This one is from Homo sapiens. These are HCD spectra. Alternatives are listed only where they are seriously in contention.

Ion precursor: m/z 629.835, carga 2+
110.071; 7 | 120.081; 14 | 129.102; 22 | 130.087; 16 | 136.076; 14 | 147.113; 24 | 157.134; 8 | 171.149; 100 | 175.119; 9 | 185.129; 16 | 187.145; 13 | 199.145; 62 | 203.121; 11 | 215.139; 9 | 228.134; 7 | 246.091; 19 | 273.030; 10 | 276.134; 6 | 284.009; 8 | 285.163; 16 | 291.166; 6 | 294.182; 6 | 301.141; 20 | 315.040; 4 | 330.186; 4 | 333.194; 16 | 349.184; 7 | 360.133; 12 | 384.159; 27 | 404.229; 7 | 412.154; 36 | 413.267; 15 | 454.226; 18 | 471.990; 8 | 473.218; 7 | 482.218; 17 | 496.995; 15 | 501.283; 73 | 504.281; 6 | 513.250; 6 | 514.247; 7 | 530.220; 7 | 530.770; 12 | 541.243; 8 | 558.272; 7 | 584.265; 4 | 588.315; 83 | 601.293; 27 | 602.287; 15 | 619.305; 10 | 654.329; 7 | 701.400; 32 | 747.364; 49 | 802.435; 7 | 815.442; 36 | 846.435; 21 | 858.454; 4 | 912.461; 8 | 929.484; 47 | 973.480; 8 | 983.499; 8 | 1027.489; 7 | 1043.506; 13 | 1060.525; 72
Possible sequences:
  VVMNNLSPAWK: high
Modified residues: none | Chemical formula: C57H91N15O15S | Backbone bonds with an ion: 9 of 10 | From protein: Copine-4 (CPNE4, Q96A23) | Protein positions: 198-208 | Residues whose order the peaks leave open: none
Fragment matches:
110.071; 7 (unknown) | 120.081; 14 (unknown) | 129.102; 22 (y1-H2O) | 130.087; 16 (y1-NH3) | 136.076; 14 (unknown) | 147.113; 24 (y1) | 157.134; 8 (unknown) | 171.149; 100 (a2) | 175.119; 9 (unknown) | 185.129; 16 (unknown) | 187.145; 13 (unknown) | 199.145; 62 (b2) | 203.121; 11 (unknown) | 215.139; 9 (unknown) | 228.134; 7 (int. NL) | 246.091; 19 (int. MN) | 273.030; 10 (unknown) | 276.134; 6 (unknown) | 284.009; 8 (unknown) | 285.163; 16 (unknown) | 291.166; 6 (unknown) | 294.182; 6 (unknown) | 301.141; 20 (unknown) | 315.040; 4 (unknown) | 330.186; 4 (b3) | 333.194; 16 (y2) | 349.184; 7 (unknown) | 360.133; 12 (int. MNN) | 384.159; 27 (unknown) | 404.229; 7 (y3) | 412.154; 36 (unknown) | 413.267; 15 (unknown) | 454.226; 18 (unknown) | 471.990; 8 (unknown) | 473.218; 7 (int. MNNL) | 482.218; 17 (unknown) | 496.995; 15 (unknown) | 501.283; 73 (y4) | 504.281; 6 (unknown) | 513.250; 6 (unknown) | 514.247; 7 (unknown) | 530.220; 7 (unknown) | 530.770; 12 (y9++) | 541.243; 8 (b5-NH3) | 558.272; 7 (b5) | 584.265; 4 (unknown) | 588.315; 83 (y5) | 601.293; 27 (unknown) | 602.287; 15 (unknown) | 619.305; 10 (unknown) | 654.329; 7 (b6-NH3) | 701.400; 32 (y6) | 747.364; 49 (unknown) | 802.435; 7 (unknown) | 815.442; 36 (y7) | 846.435; 21 (unknown) | 858.454; 4 (unknown) | 912.461; 8 (y8-NH3) | 929.484; 47 (y8) | 973.480; 8 (unknown) | 983.499; 8 (unknown) | 1027.489; 7 (unknown) | 1043.506; 13 (y9-NH3) | 1060.525; 72 (y9)